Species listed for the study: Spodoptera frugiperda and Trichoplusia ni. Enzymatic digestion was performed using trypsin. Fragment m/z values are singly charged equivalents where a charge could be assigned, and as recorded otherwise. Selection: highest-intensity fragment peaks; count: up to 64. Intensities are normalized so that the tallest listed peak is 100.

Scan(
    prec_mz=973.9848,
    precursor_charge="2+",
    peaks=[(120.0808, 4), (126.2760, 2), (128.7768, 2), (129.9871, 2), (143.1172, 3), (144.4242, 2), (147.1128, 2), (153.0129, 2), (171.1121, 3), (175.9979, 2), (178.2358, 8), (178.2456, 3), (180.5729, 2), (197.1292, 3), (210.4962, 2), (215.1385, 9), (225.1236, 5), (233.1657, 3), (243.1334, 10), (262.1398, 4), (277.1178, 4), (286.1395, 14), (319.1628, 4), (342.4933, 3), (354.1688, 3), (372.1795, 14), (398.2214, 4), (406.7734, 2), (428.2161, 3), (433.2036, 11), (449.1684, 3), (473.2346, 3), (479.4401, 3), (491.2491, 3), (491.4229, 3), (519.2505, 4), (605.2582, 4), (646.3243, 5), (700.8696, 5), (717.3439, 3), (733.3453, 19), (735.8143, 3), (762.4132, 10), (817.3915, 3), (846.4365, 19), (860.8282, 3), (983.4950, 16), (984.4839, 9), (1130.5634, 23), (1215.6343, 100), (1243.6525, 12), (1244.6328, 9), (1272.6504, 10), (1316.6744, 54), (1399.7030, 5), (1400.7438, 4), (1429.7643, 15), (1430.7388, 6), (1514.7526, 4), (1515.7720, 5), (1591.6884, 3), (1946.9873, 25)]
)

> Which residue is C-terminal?
That is lysine (K).

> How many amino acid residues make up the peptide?
18 residues in total.

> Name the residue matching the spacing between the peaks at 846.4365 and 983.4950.
The spacing of 137.0585 matches histidine (H), whose residue mass is 137.0589.

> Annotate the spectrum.
y1+ +K 147.1128; y2+ +D 262.1398; y3+ +G 319.1628; y6+ +NVN 646.3243; y7+ +S 733.3453; y8+ +I 846.4365; y9+ +H 983.4950; y10+ +F 1130.5634; y11+ +L 1243.6525; b2+ +VA 171.1121; b3+ +D 286.1395; b4+ +F 433.2036; b6+ +DG 605.2582; b14+ 1514.7526; a2+ 143.1172; LFH internal 398.2214; ADFD internal 449.1684; F immonium 120.0808

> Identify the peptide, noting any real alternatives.
  VADFDGVLFHISNVNGDK - 99%

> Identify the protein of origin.
Arp2/3 complex 34 kDa subunit (SFRICE_000980, A0A2H1WTD6, Spodoptera frugiperda), residues 35 to 52; number of other genes with the same peptide: 3.